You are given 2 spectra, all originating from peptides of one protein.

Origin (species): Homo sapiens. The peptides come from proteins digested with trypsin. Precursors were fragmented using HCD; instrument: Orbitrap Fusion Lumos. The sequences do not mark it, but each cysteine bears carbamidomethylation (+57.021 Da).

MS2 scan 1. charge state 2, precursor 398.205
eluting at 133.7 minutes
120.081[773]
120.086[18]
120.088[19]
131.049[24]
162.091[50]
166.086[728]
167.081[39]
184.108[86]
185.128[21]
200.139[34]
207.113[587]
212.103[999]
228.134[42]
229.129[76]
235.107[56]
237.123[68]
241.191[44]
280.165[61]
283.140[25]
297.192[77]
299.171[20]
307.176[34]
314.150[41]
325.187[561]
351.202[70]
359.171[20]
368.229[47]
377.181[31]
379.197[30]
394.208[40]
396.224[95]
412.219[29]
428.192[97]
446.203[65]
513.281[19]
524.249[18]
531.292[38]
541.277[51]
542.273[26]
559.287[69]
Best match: SFPNLAF
Estimated confidence: 90%
Identified fragments:
212.10: internal PN
120.08: imm. F
166.09: y1
207.11: a2
325.19: internal PNL
428.19: b4-H2O
396.22: internal PNLA
184.11: internal PN-CO
559.29: b5
237.12: y2
446.20: b4
235.11: b2
541.28: b5-H2O
228.13: internal NL
314.15: b3-H2O
531.29: a5
200.14: internal NL-CO
185.13: internal LA
299.17: internal NLA
359.17: internal FPN

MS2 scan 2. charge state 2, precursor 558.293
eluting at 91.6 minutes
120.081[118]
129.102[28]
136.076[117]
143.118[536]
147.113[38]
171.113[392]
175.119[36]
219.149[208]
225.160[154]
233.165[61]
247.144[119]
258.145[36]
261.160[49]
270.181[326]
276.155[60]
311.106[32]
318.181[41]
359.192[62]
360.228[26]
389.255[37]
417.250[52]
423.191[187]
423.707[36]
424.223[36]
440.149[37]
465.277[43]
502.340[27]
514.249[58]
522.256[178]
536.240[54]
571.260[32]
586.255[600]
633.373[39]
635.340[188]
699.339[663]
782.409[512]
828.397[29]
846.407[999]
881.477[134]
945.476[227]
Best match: GLVFLYM[Oxidation]EK
Estimated confidence: 99%
Identified fragments:
846.41: y6
699.34: y5
586.26: y4
143.12: a2
782.41: y6-CH4SO
171.11: b2
270.18: b3
945.48: y7
219.15: internal VF-CO
635.34: y5-CH4SO
423.19: y3
522.26: y4-CH4SO
881.48: y7-CH4SO
247.14: internal VF
120.08: imm. F
136.08: imm. Y
359.19: y3-CH4SO
233.17: internal FL-CO
276.16: y2
417.25: b4
261.16: internal FL
147.11: y1
389.26: a4
440.15: internal YM[Oxidation]E
423.71: y6 2+
424.22: internal FLY
258.15: y2-H2O
311.11: internal YM[Oxidation]
571.26: internal FLYM[Oxidation]
828.40: y6-H2O
129.10: y1-H2O
360.23: internal LVF

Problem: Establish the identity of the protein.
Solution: Prolargin (PRELP, P51888).

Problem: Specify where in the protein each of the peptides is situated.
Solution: GLVFLYMEK (151-159), SFPNLAF (264-270).

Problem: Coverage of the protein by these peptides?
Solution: Coverage by residue: 16 of 382 (4%).